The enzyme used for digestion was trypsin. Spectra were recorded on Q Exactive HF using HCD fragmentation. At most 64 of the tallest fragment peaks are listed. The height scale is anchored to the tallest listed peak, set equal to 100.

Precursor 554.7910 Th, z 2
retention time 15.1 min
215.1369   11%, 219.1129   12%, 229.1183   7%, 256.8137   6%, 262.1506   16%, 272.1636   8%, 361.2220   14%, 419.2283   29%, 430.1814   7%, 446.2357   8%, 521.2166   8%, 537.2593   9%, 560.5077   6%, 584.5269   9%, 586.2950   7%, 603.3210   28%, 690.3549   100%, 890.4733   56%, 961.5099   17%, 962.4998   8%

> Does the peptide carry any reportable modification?
Yes, it carries lactylation on K3.

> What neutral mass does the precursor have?
The value is 1107.567 Da, the product of (m/z − 1.00728) and 2.

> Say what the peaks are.
219.11 (b2+), 262.15 (y2+), 361.22 (y3+), 419.23 (b3+), 586.30 (y5-NH3+), 603.32 (y5+), 690.35 (y6+), 890.47 (y7+), 961.51 (y8+)

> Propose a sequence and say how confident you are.
- FAK[Lactyl]SNQVSR [90%]

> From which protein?
Putative RNA polymerase II subunit B1 CTD phosphatase RPAP2 (RPAP2, Q8IXW5), residues 341 to 349.

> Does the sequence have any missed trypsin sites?
Zero missed sites.

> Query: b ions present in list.
b2 and b3.